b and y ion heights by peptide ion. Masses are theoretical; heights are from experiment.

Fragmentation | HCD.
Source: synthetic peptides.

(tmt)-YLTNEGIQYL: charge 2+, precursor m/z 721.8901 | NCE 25
132.1019=140 [y1]
295.1652=769 [y2]
393.2336=20 [b1]
423.2238=150 [y3]
506.3176=70 [b2]
607.3653=90 [b3]
721.4082=140 [b4]
850.4508=230 [b5]
907.4723=999 [b6]
1020.5563=639 [b7]
1148.6149=629 [b8]

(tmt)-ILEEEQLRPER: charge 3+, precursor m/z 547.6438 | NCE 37
175.1190=999 [y1]
201.1108=46 [y3²⁺]
279.1613=35 [y4²⁺]
304.1616=23 [y2]
335.7034=93 [y5²⁺]
343.2543=511 [b1]
399.7327=546 [y6²⁺]
401.2143=918 [y3]
456.3383=593 [b2]
464.2540=651 [y7²⁺]
528.7753=430 [y8²⁺]
557.3154=23 [y4]
585.3809=941 [b3]
593.2966=116 [y9²⁺]
620.8586=232 [b8²⁺]
649.8386=662 [y10²⁺]
669.3849=46 [b9²⁺]
670.3995=35 [y5]
714.4235=883 [b4]
733.9062=709 [b10²⁺]
798.4581=35 [y6]
843.4661=500 [b5]
927.5007=35 [y7]
971.5247=197 [b6]
1056.5432=35 [y8]
1084.6088=58 [b7]
1185.5858=23 [y9]
1298.6699=23 [y10]

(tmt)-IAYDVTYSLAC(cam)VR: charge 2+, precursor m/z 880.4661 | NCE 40
175.1190=529 [y1]
274.1874=120 [y2]
343.2543=999 [b1]
414.2914=460 [b2]
434.2180=80 [y3]
505.2551=100 [y4]
577.3547=100 [b3]
618.3392=60 [y5]
692.3817=589 [b4]
705.3712=80 [y6]
791.4501=200 [b5]
868.4346=50 [y7]
892.4977=150 [b6]
969.4822=80 [y8]
1055.5610=30 [b7]
1068.5507=250 [y9]
1142.5931=40 [b8]
1183.5776=50 [y10]
1346.6409=30 [y11]
1417.6780=60 [y12]

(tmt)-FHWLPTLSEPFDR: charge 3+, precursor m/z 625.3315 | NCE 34
175.1190=210 [y1]
257.6524=70 [b2²⁺]
267.6372=10 [y4²⁺]
290.1459=10 [y2]
350.6920=340 [b3²⁺]
377.2386=180 [b1]
407.2341=110 [b4²⁺]
437.2143=20 [y3]
455.7605=10 [b5²⁺]
514.2975=999 [b2]
531.2667=40 [y9²⁺]
534.2671=330 [y4]
663.3097=50 [y5]
700.3768=310 [b3]
750.3417=260 [y6]
813.4609=200 [b4]
863.4258=210 [y7]
964.4734=210 [y8]
1061.5262=539 [y9]
1174.6102=20 [y10]

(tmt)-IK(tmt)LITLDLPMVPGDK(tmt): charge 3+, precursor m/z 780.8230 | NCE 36
343.2543=40 [b1]
350.7597=27 [b2²⁺]
376.2757=67 [y1]
407.3018=54 [b3²⁺]
463.8438=122 [b4²⁺]
486.7729=27 [y7²⁺]
514.3676=122 [b5²⁺]
570.9097=54 [b6²⁺]
628.4232=999 [b7²⁺]
645.3769=27 [y4]
684.9651=338 [b8²⁺]
700.5121=40 [b2]
733.4915=108 [b9²⁺]
744.4453=13 [y5]
813.5963=54 [b3]
926.6803=67 [b4]
972.5386=27 [y7]
1027.7280=54 [b5]
1140.8120=40 [b6]
1255.8390=338 [b7]
1368.9231=135 [b8]

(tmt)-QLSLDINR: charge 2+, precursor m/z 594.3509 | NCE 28
175.1190=300 [y1]
289.1619=30 [y2]
358.2288=230 [b1]
402.2459=999 [y3]
471.3128=100 [b2]
517.2729=30 [y4]
558.3448=70 [b3]
630.3569=20 [y5]
671.4290=40 [b4]
717.3890=50 [y6]
786.4559=420 [b5]
830.4730=70 [y7]
899.5400=50 [b6]
1013.5829=50 [b7]

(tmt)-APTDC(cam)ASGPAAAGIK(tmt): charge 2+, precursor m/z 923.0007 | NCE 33
301.2073=999 [b1]
376.2757=559 [y1]
398.2601=30 [b2]
489.3598=90 [y2]
499.3078=50 [b3]
546.3813=310 [y3]
614.3347=480 [b4]
617.4184=220 [y4]
688.4555=120 [y5]
759.4926=20 [y6]
772.9006=150 [y14²⁺]
774.3654=60 [b5]
845.4025=70 [b6]
856.5453=130 [y7]
913.5668=140 [y8]
932.4345=70 [b7]
989.4559=60 [b8]
1000.5989=100 [y9]
1071.6360=40 [y10]
1157.5459=30 [b10]
1228.5830=40 [b11]
1231.6666=110 [y11]
1299.6201=30 [b12]
1346.6936=10 [y12]
1356.6415=20 [b13]
1469.7256=20 [b14]
1544.7941=50 [y14]

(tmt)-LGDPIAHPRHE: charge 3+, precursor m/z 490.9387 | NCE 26
148.0604=40 [y1]
269.6403=20 [y4²⁺]
285.1194=30 [y2]
338.1697=160 [y5²⁺]
343.2543=10 [b1]
373.6883=130 [y6²⁺]
430.2303=20 [y7²⁺]
441.2205=10 [y3]
467.2714=150 [b7²⁺]
478.7567=999 [y8²⁺]
515.3027=989 [b3]
538.2732=649 [y4]
593.8483=60 [b9²⁺]
612.3555=220 [b4]
662.3778=50 [b10²⁺]
675.3322=200 [y5]
725.4395=120 [b5]
746.3693=250 [y6]
796.4766=280 [b6]
859.4533=10 [y7]

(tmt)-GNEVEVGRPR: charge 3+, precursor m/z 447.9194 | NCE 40
175.1190=360 [y1]
243.1508=40 [y4²⁺]
272.1717=250 [y2]
287.1917=100 [b1]
292.6850=270 [y5²⁺]
357.2063=50 [y6²⁺]
401.2346=509 [b2]
406.7405=90 [y7²⁺]
428.2728=90 [y3]
471.2618=10 [y8²⁺]
485.2943=110 [y4]
528.2833=30 [y9²⁺]
530.2772=999 [b3]
535.7932=20 [b8²⁺]
584.3627=80 [y5]
629.3456=210 [b4]
713.4053=110 [y6]
758.3882=170 [b5]
812.4737=30 [y7]

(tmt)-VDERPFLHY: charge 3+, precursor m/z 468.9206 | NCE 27
182.0812=123 [y1]
319.1401=123 [y2]
329.2386=25 [b1]
365.2083=74 [b4²⁺]
416.7269=49 [y6²⁺]
444.2656=999 [b2]
481.2481=913 [y7²⁺]
487.2689=148 [b6²⁺]
543.8109=974 [b7²⁺]
573.3082=37 [b3]
612.3403=555 [b8²⁺]
676.3453=62 [y5]
1086.6145=12 [b7]

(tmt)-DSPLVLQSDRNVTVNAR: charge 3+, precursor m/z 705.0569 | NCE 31
465.2674=999 [y8²⁺]
741.4344=500 [b5]
884.9869=999 [y16²⁺]
934.5074=500 [b15²⁺]

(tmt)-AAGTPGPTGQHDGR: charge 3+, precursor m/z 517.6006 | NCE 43
175.1190=80 [y1]
232.1404=819 [y2]
242.6168=100 [y4²⁺]
301.2073=260 [b1]
347.1674=260 [y3]
372.2444=280 [b2]
385.6806=20 [y7²⁺]
429.2659=739 [b3]
434.2070=10 [y8²⁺]
484.2263=250 [y4]
530.3136=999 [b4]
612.2849=20 [y5]
669.3063=60 [y6]
684.3878=410 [b6]
770.3540=50 [y7]
867.4067=20 [y8]
924.4282=40 [y9]

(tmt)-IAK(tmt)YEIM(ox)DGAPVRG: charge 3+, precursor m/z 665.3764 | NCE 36
232.1404=30 [y2]
343.2543=190 [b1]
386.2783=140 [b3²⁺]
414.2914=70 [b2]
428.2616=110 [y4]
467.8099=130 [b4²⁺]
499.2987=40 [y5]
532.3312=599 [b5²⁺]
556.3202=999 [y6]
588.8733=260 [b6²⁺]
662.3910=30 [b7²⁺]
671.3471=80 [y7]
719.9044=120 [b8²⁺]
748.4152=80 [b9²⁺]
771.5493=10 [b3]
783.9337=100 [b10²⁺]
818.3825=20 [y8]
826.4374=40 [y13²⁺]
931.4666=20 [y9]

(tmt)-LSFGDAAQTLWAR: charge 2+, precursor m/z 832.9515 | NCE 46
175.1190=669 [y1]
246.1561=130 [y2]
343.2543=450 [b1]
387.7165=10 [y6²⁺]
430.2863=310 [b2]
432.2354=120 [y3]
545.3195=90 [y4]
577.3547=120 [b3]
634.3762=110 [b4]
646.3671=50 [y5]
749.4031=999 [b5]
774.4257=30 [y6]
820.4402=460 [b6]
845.4628=50 [y7]
891.4774=260 [b7]
916.4999=290 [y8]
1019.5359=110 [b8]
1031.5269=20 [y9]
1088.5483=30 [y10]
1120.5836=20 [b9]
1235.6167=20 [y11]
1322.6488=40 [y12]